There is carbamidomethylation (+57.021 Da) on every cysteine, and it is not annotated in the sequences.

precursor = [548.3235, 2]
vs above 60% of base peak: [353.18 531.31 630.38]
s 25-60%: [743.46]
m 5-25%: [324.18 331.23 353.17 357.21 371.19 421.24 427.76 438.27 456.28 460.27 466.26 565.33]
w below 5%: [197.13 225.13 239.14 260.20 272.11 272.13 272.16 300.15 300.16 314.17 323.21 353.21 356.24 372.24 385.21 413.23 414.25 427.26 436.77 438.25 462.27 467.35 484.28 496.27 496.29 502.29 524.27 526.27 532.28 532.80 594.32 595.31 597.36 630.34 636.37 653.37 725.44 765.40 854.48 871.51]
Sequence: (-17.03)-QLQIVAEAIK
Est. probability: 99%
Mods: cyclisation to pyroglutamate on the N-terminus
Elemental formula: C50H86N12O15
Error: -1.0 ppm
Share of listed intensity explained: 76%
Bonds covered: 7 of 9
Protein match: OmpA/MotB domain protein (Amuc_0682, B2UPY4)
Measured neutral mass: 1094.632 Da
Stretches of unproven order: Q1-L2, I9-K10
Identified fragments: 630.38 y6+, 353.18 b3+, 531.31 y5+, 743.46 y7+, 466.26 b4+, 438.27 a4+, 460.27 y4+, 565.33 b5+, 331.23 y3+, 854.48 y8-NH3+, 427.26 y8-H2O++, 260.20 y2+, 225.13 b2+, 636.37 b6+, 372.24 y7++, 314.17 internal-EAI, 197.13 a2+, 871.51 y8+, 765.40 b7+, 413.23 internal-IVAE

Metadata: The biological source of the sample is Akkermansia muciniphila ATCC BAA-835. Cell pellets lysed in 8 M urea, reduced, FASP alkylation and trypsin digestion, C18 ZipTip desalting; nanoElute C18 (25 cm Aurora) separation on a timsTOF Pro in positive DDA-PASEF mode; spectral counting (NSAF) quantification. Sample conditions: strain: ATCC BAA-835; treatment: monoculture; medium: BHI base medium; material: cell pellet; time: 24 h. Enzyme used for proteolysis: trypsin. Recorded on timsTOF Pro.